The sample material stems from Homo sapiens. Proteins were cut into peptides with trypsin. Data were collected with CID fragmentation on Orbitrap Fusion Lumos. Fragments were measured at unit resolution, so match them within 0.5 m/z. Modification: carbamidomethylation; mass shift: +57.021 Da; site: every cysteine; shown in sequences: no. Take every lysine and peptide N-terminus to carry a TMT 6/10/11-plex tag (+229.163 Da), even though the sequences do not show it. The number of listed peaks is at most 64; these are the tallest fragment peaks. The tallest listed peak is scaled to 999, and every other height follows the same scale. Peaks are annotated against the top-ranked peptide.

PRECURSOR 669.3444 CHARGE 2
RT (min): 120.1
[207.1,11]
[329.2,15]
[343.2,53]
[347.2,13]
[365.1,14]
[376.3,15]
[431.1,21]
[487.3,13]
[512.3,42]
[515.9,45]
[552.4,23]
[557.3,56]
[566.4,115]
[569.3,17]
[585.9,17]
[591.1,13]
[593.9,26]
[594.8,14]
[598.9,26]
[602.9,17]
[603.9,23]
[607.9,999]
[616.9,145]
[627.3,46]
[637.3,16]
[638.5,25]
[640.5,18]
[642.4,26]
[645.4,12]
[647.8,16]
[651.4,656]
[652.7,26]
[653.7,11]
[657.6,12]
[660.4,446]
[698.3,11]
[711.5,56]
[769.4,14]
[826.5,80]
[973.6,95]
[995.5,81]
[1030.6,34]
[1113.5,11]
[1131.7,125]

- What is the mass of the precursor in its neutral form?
  The value is 1336.674 Da, the product of (m/z − 1.00728) and 2.

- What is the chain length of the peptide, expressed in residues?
  Number of residues: 11.

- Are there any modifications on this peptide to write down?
  None.

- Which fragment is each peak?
  y5+: 512.3
y6+ +D: 627.3
y10+: 995.5
b1+ +L: 343.2
b4+ +PEA: 640.5
b5+ +A: 711.5
b6+ +D: 826.5
b7+ +F: 973.6
b8+ +G: 1030.6
b9+ +T: 1131.7
b3-NH3+: 552.4
prec-H2O++: 660.4

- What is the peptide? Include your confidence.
  LPEAADFGTTS
Match confidence: confident, 99%

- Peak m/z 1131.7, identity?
  Ion b9+ is the peak at m/z 1131.7: the first 9 residues (LPEAADFGT), charge 1+.

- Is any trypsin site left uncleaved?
  No.

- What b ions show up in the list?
  b1, b4, b5, b6, b7, b8 and b9.

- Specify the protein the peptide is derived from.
  G-rich sequence factor 1 (GRSF1, Q12849), residues 388 to 398.